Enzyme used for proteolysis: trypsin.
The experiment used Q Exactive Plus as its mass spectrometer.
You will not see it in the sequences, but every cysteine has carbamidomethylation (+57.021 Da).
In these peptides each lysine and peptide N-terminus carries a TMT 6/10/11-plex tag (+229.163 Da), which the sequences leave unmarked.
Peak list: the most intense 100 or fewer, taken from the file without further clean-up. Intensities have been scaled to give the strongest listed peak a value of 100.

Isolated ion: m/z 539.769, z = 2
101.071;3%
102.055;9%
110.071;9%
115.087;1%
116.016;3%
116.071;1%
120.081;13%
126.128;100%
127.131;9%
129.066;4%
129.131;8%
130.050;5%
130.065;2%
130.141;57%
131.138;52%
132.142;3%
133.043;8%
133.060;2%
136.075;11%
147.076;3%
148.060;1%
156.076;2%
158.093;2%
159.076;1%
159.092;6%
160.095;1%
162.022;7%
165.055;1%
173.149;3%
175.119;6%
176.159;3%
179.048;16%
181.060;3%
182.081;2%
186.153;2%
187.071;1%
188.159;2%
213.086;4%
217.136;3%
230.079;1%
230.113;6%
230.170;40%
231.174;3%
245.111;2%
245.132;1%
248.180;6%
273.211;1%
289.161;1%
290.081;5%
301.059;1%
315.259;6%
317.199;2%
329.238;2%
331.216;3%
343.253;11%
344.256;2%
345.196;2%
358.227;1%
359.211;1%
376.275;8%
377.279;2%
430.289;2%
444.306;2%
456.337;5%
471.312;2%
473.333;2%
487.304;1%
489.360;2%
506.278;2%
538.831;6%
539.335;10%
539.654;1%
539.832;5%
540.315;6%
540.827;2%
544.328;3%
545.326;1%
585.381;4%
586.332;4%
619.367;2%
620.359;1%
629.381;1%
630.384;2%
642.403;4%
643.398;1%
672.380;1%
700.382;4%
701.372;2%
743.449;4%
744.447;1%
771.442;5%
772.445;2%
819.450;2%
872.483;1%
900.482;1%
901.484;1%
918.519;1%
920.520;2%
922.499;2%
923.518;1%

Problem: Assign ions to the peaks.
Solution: [(179.048, "y1+ +C"), (343.253, "b1+ +L"), (456.337, "b2+ +L"), (585.381, "b3+ +E"), (642.403, "b4+ +G"), (771.442, "b5+ +E"), (900.482, "b6+ +E"), (290.081, "y2-H2O+"), (315.259, "a1+"), (743.449, "a5+"), (102.055, "immonium E"), (133.043, "immonium C(cam)"), (230.170, "tag ion"), (126.128, "reporter"), (127.131, "reporter"), (129.131, "reporter"), (130.141, "reporter"), (131.138, "reporter"), (132.142, "reporter iso1"), (231.174, "tag ion iso1"), (344.256, "b1+ iso1"), (744.447, "a5+ iso1"), (772.445, "b5+ iso1"), (901.484, "b6+ iso1")]

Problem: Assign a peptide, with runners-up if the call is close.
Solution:
  LLEGEEC - firm, 98%

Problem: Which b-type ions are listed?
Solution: b1, b2, b3, b4, b5 and b6.